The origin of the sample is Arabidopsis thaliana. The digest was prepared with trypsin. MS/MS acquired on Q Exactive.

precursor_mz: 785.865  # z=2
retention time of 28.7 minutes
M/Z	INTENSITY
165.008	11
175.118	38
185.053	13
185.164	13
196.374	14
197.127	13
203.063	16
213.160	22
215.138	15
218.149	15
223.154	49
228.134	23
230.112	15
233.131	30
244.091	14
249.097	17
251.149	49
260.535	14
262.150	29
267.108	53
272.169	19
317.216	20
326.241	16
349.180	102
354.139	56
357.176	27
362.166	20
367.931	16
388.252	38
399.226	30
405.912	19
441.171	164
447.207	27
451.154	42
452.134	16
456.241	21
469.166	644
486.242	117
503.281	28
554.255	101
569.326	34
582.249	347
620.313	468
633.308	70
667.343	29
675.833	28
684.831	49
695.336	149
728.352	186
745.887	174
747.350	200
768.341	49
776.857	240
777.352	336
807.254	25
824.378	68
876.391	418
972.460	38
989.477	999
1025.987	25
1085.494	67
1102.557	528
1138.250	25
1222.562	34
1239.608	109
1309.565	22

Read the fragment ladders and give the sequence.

The precursor, m/z 785.865 with charge state 2+, has neutral mass 1569.715 Da.

The y-ion series, read from the C-terminus, with a start of 19.018 (water plus a proton):
y1 175.118: +156.100 = R
y2 262.150: +87.032 = S
y3 349.180: +87.030 = S
y4 486.242: +137.062 = H
y5 633.308: +147.066 = F
y6 747.350: +114.042 = N
y7 876.391: +129.041 = E
y8 989.477: +113.086 = L/I
y9 1102.557: +113.080 = L/I
y10 1239.608: +137.051 = H
Going from the last y ion to the whole peptide (MH+): 331.11 = a gap, left open

The b series is read from the N-terminus and starts from a proton (1.007):
b2 203.063: +202.056 = tentatively D + S, order unknown
b4 469.166: +266.103 = tentatively E + H, order unknown
b5 582.249: +113.083 = L/I
b6 695.336: +113.087 = L/I
b7 824.378: +129.042 = E
b9 1085.494: +261.116 = tentatively F + N, order unknown
b10 1222.562: +137.068 = H
Taking water and the last b ion from MH+ leaves 330.15 = a gap, left open

Given the precursor mass, the b ion at 203.063 and the y ion at 1239.608 break bonds that are 129.06 apart: E

Partial sequence: [gap 202.056]EHLLENFHSSR. Each L may be isoleucine.

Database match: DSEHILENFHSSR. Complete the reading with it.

- DS: calculated 202.059, observed 202.056
Total: 1569.717 Da calculated, 1569.715 Da from the precursor.

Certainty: confident, 99%
Assigned peaks:
- 175.118: y1
- 185.053: b2-H2O
- 203.063: b2
- 223.154: int(HI-CO)
- 244.091: int(EN)
- 249.097: int(EH-H2O)
- 251.149: int(HI)
- 262.150: y2
- 267.108: int(EH)
- 349.180: y3
- 354.139: int(SEH)
- 357.176: int(LEN)
- 441.171: a4
- 451.154: b4-H2O
- 469.166: b4
- 486.242: y4
- 554.255: a5
- 582.249: b5
- 620.313: y10++
- 633.308: y5
- 667.343: a6
- 675.833: y11-H2O++
- 684.831: y11++
- 695.336: b6
- 728.352: y12++
- 747.350: y6
- 776.857: p-H2O++
- 777.352: p-NH3++
- 824.378: b7
- 876.391: y7
- 972.460: y8-NH3
- 989.477: y8
- 1085.494: b9
- 1102.557: y9
- 1222.562: b10
- 1239.608: y10
- 1309.565: b11